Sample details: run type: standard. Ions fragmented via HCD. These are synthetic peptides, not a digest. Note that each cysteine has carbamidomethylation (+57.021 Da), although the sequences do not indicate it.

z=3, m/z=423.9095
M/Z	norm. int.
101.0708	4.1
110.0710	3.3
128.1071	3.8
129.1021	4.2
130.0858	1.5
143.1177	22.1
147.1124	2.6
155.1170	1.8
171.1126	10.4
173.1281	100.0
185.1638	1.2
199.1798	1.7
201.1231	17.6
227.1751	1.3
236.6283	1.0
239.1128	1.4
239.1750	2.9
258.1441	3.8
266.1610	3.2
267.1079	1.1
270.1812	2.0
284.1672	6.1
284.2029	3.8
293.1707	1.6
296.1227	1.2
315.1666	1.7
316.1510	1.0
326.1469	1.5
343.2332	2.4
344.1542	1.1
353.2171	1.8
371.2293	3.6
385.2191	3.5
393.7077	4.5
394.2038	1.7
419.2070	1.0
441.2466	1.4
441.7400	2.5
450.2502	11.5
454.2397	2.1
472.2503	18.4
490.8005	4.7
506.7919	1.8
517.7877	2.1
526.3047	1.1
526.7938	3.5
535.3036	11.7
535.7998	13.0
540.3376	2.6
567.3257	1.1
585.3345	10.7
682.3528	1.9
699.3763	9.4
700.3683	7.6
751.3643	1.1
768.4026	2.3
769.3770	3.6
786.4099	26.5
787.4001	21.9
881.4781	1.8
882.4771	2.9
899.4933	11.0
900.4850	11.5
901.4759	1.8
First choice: TVGLLSNISTHK (very high, 99%)
Calculated monoisotopic mass: 1268.7089 Da | Precursor error: -1.7 ppm | Share of listed intensity explained: 76% | Stretches of unproven order: T1-V2, T10-H11
Identified fragments:
ion	m/z
y1	147.1124
y3	385.2191
y4	472.2503
y4^2+	236.6283
y5	585.3345
y5^2+	293.1707
y6	699.3763
y7	786.4099
y7^2+	393.7077
y8	899.4933
y8^2+	450.2502
y9^2+	506.7919
y10^2+	535.3036
b2	201.1231
b3	258.1441
b4	371.2293
y1-18	129.1021
y1-17	130.0858
y2-18	266.1610
y4-18	454.2397
y5-18	567.3257
y6-17	682.3528
y7-18	768.4026
y7-17	769.3770
y8-18	881.4781
y8-18^2+	441.2466
y8-17^2+	441.7400
y10-17^2+	526.7938
b4-18	353.2171
a2	173.1281
a4	343.2332
internal GL-28	143.1177
internal GL	171.1126
internal LL-28	199.1798
internal LL	227.1751
internal TH	239.1128
internal VGL	270.1812
internal LSN	315.1666
internal STH	326.1469
imm(H)	110.0710